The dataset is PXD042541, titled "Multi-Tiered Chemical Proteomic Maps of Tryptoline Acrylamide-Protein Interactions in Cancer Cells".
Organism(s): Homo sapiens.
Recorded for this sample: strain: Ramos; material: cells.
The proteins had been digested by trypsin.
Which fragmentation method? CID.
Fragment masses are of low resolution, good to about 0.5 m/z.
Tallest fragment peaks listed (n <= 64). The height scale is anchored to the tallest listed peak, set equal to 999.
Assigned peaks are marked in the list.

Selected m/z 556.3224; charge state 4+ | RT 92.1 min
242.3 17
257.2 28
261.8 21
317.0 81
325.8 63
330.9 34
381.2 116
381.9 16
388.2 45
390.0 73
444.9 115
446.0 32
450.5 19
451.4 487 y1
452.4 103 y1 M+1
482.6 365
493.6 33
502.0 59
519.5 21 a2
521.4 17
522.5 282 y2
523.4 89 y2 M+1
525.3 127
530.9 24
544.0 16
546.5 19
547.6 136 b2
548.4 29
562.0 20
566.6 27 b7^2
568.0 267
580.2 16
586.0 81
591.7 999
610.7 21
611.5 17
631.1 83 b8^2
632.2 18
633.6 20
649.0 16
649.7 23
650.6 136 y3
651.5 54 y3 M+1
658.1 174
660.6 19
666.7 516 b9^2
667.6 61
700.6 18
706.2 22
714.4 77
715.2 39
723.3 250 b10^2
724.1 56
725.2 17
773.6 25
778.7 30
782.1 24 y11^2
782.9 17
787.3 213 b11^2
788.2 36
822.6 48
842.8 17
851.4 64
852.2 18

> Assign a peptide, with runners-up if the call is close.
1. NK[+304.2071]LNDLEEALQQAK[+304.2071]: 99%

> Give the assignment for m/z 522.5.
The m/z 522.5 peak is y2, meaning the last 2 residues (AK), charge 1+.

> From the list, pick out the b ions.
b2, b7, b8, b9, b10 and b11.

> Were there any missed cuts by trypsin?
Yes, 1: after K2.